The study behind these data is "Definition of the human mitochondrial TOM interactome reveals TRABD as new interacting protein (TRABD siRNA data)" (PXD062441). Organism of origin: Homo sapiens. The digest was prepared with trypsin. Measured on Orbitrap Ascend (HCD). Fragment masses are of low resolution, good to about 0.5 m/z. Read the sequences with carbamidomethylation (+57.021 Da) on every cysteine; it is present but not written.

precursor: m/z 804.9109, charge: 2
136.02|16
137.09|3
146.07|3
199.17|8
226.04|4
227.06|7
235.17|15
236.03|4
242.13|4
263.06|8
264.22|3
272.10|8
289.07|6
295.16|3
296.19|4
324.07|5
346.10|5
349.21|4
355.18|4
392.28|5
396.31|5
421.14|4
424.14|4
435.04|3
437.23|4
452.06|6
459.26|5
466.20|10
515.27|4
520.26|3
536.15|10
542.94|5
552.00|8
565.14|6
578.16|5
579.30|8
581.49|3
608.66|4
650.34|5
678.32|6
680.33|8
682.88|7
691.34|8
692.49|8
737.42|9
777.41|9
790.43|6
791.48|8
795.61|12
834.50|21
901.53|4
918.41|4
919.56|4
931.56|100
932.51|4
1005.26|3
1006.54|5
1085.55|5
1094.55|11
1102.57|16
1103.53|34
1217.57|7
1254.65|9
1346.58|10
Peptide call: LLQCYPPPEDAAVK[Label:13C(6)15N(2)] (99%)
Modifications: a heavy SILAC label on K14 | Molecular formula: C66[13C]6H113N15[15N]2O22S | Theoretical neutral mass: 1607.8109 Da | Explained intensity: 39% | Observed mass: 1607.807 Da | Residues the ladder does not order: L1-Q3, P8-D10, A11-K14
Ions assigned: 136.02 [Y immonium], 199.17 [a2], 355.18 [b3], 396.31 [y4], 466.20 [y9 2+], 515.27 [b4], 650.34 [a5], 678.32 [b5], 737.42 [y7], 834.50 [y8], 931.56 [y9], 932.51 [y9 M+1], 1094.55 [y10], 1254.65 [y11]